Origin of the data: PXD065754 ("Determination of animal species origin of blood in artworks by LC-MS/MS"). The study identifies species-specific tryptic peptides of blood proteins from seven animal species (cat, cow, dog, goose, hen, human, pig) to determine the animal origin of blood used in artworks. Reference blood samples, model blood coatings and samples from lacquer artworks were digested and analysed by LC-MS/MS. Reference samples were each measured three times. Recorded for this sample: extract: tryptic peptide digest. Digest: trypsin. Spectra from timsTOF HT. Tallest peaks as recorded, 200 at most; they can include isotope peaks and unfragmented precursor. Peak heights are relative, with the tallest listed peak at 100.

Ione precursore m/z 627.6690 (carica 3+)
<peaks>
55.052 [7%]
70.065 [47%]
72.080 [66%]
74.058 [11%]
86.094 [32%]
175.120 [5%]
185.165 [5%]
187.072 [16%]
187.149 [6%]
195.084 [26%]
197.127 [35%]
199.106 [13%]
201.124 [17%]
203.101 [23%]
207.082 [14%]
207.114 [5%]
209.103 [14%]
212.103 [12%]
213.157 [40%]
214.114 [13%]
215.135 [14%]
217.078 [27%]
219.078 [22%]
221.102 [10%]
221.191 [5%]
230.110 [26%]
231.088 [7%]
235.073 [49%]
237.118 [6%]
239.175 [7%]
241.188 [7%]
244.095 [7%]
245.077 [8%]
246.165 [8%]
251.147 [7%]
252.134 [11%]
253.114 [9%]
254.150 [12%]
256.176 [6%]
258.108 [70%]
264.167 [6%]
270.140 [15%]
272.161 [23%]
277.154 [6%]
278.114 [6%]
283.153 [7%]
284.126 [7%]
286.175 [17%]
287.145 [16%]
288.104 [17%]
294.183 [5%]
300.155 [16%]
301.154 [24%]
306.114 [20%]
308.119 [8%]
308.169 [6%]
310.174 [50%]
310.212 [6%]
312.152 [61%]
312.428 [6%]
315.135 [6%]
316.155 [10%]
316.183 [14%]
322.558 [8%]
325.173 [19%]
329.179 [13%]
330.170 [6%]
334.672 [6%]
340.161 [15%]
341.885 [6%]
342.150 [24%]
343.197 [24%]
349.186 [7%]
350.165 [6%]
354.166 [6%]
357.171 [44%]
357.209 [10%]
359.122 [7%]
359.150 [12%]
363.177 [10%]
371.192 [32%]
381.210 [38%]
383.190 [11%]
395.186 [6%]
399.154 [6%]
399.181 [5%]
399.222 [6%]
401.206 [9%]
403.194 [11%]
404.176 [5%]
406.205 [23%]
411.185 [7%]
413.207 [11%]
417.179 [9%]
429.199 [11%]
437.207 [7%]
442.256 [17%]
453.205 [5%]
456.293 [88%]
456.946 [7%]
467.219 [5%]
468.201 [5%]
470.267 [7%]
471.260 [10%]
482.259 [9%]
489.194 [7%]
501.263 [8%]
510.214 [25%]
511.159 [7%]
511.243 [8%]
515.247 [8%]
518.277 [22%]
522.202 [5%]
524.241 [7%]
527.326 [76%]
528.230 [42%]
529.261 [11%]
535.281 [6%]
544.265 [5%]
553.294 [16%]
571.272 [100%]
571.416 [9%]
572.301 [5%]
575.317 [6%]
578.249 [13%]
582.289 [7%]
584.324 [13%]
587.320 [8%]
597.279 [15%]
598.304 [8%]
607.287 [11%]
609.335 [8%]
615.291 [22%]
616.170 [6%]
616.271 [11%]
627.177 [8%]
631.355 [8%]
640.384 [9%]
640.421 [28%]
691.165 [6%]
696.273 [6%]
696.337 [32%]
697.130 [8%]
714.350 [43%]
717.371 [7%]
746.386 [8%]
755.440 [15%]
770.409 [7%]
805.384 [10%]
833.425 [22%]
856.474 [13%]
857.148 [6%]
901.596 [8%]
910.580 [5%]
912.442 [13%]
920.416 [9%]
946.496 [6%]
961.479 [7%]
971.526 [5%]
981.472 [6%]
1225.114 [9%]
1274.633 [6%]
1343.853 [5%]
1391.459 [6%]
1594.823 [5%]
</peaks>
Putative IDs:
* GHFSVSVPVDTDIAPIAR: 99%
Modifications: none
Chemical formula: C84H133N23O26
Bond coverage: 12 of 17
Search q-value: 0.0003
Neutral mass: 1879.985 Da
Order not fixed by the main ion series: G1-H2, S4-S6, P15-A17
Matched peaks:
- 456.293: y4
- 527.326: y5
- 72.080: immonium V
- 312.152: PVD internal
- 70.065: immonium P
- 714.350: b7
- 528.230: PVDTD internal
- 696.337: b7-H2O
- 86.094: immonium L/I
- 640.421: y6
- 195.084: b2
- 342.150: b3
- 406.205: b8 2+
- 615.291: b6
- 286.175: VSV internal
- 300.155: DIA internal
- 597.279: b6-H2O
- 755.440: y7
- 584.324: y11 2+
- 856.474: y8
- 770.409: y15 2+
- 575.317: y11-H2O 2+
- 264.167: y5 2+
- 175.120: y1
- 971.526: y9